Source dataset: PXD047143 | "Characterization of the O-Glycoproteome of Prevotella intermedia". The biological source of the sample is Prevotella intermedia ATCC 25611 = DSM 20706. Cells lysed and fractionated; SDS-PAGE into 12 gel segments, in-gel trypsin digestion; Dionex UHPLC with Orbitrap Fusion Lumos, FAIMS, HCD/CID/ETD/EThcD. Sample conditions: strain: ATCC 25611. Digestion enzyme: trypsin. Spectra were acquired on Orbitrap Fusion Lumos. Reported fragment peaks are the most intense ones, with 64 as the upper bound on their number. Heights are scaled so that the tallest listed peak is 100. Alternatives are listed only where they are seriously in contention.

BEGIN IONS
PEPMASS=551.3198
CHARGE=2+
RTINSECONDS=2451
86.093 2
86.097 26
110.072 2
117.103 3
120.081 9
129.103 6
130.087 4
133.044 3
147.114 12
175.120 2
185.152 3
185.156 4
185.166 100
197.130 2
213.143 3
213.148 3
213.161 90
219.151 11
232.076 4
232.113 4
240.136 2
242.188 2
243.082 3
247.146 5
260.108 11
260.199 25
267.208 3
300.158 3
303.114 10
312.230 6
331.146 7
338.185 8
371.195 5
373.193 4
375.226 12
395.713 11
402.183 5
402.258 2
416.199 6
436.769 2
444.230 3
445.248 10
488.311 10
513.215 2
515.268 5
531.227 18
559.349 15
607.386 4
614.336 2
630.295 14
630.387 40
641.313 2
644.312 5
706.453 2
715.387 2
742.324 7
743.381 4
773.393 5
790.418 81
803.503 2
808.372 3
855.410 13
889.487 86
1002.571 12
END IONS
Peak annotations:
| m/z | ion |
|---|---|
| 147.114 | y1 +K |
| 260.199 | y2 +I |
| 375.226 | y3 +D |
| 488.311 | y4 +L |
| 559.349 | y5 +A |
| 630.387 | y6 +A |
| 790.418 | y7 +C[+57.0215] |
| 395.713 | y7^2+ |
| 889.487 | y8 +V |
| 445.248 | y8^2+ |
| 1002.571 | y9 +L |
| 213.161 | b2 +VL |
| 312.230 | b3 +V |
| 614.336 | b6 +C[+57.0215]AA |
| 129.103 | y1-H2O |
| 130.087 | y1-NH3 |
| 242.188 | y2-H2O |
| 773.393 | y7-NH3 |
| 185.166 | a2 |
| 232.076 | int. C[+57.0215]A |
| 232.113 | int. VC[+57.0215]-CO |
| 260.108 | int. VC[+57.0215] |
| 300.158 | int. ALD |
| 303.114 | int. C[+57.0215]AA |
| 331.146 | int. VC[+57.0215]A |
| 371.195 | int. AALD |
| 373.193 | int. LVC[+57.0215] |
| 402.183 | int. VC[+57.0215]AA |
| 416.199 | int. C[+57.0215]AAL |
| 444.230 | int. LVC[+57.0215]A |
| 86.097 | imm L/I |
| 133.044 | imm C(cam) |
Proposed peptide: VLVC[+57.0215]AALDIK
Assignment confidence: 99%
Mods: carbamidomethylation on C4 | Precursor mass error: -1.2 ppm | Matched intensity: 80% | Bonds covered: 9 of 9 | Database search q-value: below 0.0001 | Protein: Succinate--CoA ligase [ADP-forming] subunit beta (sucC, A0A1P8JJ18) | Residues: 89-98 | Species: Prevotella intermedia | Precursor neutral mass: 1100.625 Da